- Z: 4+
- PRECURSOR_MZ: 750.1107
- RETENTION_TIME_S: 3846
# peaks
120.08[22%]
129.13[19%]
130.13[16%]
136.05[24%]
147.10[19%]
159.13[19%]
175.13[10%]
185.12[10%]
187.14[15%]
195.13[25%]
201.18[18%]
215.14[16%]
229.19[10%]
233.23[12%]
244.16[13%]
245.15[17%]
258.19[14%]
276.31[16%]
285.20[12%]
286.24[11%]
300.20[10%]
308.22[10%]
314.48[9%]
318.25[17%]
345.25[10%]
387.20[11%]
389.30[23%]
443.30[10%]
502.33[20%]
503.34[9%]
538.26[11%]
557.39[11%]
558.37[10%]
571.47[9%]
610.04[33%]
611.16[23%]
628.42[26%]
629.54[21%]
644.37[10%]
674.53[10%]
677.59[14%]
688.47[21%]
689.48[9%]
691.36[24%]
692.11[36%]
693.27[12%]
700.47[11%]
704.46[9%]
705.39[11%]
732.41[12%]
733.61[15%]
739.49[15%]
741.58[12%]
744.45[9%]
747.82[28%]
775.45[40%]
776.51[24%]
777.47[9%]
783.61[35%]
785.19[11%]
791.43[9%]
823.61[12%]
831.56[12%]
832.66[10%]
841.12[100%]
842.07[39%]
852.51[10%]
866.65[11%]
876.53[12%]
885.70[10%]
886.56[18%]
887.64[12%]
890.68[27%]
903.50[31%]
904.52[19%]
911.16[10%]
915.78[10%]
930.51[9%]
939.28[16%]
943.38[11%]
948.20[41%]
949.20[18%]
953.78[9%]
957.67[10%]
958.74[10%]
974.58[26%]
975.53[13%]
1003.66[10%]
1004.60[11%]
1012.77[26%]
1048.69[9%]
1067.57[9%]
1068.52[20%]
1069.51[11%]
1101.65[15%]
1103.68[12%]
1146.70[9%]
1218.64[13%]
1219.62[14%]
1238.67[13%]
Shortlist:
#1 GHLDDSLQSHQYLADVDEAQSWLLEK | very high, 99%
PTMs: none | Elemental formula: C131H197N35O46 | Monoisotopic mass: 2996.4152 Da | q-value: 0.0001 | Measured neutral mass: 2996.414 Da
What each peak is:
129.13	y1-H2O+
136.05	imm Y
147.10	y1+
159.13	imm W
195.13	b2+
258.19	y2-H2O+
276.31	y2+
308.22	b3+
389.30	y3+
502.33	y4+
503.34	y4+ isotope
538.26	b5+
610.04	b11++ or y10++
688.47	y5+
689.48	y5+ isotope
691.36	b12++
747.82	b13++
775.45	y6+
776.51	y6+ isotope
783.61	b14++
841.12	b15++
890.68	y15++ or b16++
903.50	y7+
904.52	y7+ isotope
948.20	b17++
974.58	y8+
975.53	y8+ isotope
1012.77	b18++
1103.68	y9+
1218.64	y10+ or b11+

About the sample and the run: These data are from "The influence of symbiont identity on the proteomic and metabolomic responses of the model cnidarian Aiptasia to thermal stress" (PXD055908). The sample analysed here came from Exaiptasia diaphana. Conditions of this sample: material: host tissue fraction (symbionts removed). Protease: trypsin. These are HCD spectra acquired on Orbitrap Fusion Lumos. MS2 resolution: low (0.5 m/z tolerance).